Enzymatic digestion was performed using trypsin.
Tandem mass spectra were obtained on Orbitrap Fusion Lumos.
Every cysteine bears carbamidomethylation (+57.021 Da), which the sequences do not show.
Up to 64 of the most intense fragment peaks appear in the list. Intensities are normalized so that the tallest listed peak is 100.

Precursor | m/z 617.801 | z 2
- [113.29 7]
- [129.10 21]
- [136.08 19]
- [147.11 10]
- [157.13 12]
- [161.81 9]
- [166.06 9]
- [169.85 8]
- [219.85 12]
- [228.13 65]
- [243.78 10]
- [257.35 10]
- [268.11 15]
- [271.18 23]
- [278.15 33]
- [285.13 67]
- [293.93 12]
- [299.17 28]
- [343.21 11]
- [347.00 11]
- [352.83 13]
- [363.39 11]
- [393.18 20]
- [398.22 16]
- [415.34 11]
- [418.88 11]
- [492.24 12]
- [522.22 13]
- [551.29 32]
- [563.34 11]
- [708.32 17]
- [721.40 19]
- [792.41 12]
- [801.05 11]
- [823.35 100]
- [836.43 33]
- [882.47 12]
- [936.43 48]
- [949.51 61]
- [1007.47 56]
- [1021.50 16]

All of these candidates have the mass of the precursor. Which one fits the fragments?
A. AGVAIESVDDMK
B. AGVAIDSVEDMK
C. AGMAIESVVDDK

B
Matches (b and y ions) = 8 for A, 10 for B and 1 for C.

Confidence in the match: confident
Fragment assignments: y1 (147.11) | y2 (278.15) | y3 (393.18) | y4 (522.22) | y6 (708.32) | y7 (823.35) | y8 (936.43) | y9 (1007.47) | b3 (228.13) | b4 (299.17) | y1-H2O (129.10) | a4 (271.18)